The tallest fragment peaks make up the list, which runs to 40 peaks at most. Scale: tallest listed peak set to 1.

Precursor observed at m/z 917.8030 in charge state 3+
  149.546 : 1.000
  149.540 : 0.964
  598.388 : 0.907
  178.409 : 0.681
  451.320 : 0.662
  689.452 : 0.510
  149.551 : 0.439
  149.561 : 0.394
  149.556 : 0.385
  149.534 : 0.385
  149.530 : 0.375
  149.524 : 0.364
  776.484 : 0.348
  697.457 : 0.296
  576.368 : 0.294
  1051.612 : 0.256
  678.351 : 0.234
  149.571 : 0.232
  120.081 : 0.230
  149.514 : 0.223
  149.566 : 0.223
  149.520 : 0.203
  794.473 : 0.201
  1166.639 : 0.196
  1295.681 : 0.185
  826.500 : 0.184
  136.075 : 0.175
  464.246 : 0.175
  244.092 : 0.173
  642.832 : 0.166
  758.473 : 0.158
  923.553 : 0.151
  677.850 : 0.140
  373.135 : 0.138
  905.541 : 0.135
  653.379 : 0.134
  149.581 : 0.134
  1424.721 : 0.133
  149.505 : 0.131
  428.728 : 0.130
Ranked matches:
1. (+304.21)-ASLLSFQDEEEENEEVFK(+304.21) - high, 99%
Molecular formula: C109[13C]14H189N23[15N]4O43; Theoretical neutral mass: 2750.3784 Da; Explained intensity: 38%; Bond coverage: 12 of 17; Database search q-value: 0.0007; Protein's organism: Homo sapiens; Order not shown by the fragments: A1-L3, E11-E14
Interpreted peaks: 598.39 (y2), 451.32 (y1), 689.45 (b4), 776.48 (b5), 697.46 (y3), 576.37 (b3), 1051.61 (b7), 120.08 (Imm-F), 1166.64 (b8), 1295.68 (b9), 826.50 (y4), 758.47 (b5-H2O), 923.55 (b6), 373.14 (int(QDE)), 905.54 (b6-H2O), 1424.72 (b10)

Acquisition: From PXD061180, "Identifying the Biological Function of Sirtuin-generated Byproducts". In terms of species, the sample is from Homo sapiens. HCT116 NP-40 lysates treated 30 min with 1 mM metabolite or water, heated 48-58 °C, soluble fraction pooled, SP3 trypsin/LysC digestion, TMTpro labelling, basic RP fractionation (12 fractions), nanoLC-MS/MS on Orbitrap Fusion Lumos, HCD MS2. Recorded for this sample: strain: HCT116; material: cell lysate; extract: soluble fraction after 48-58 °C heat gradient; multiplexed treatments: water control, O-acetyl-ADP-ribose, ADP-ribose, nicotinamide, NAD, AMP (1 mM each). The proteins were cleaved with trypsin. The instrument in this experiment was Orbitrap Fusion Lumos; ions were fragmented by HCD.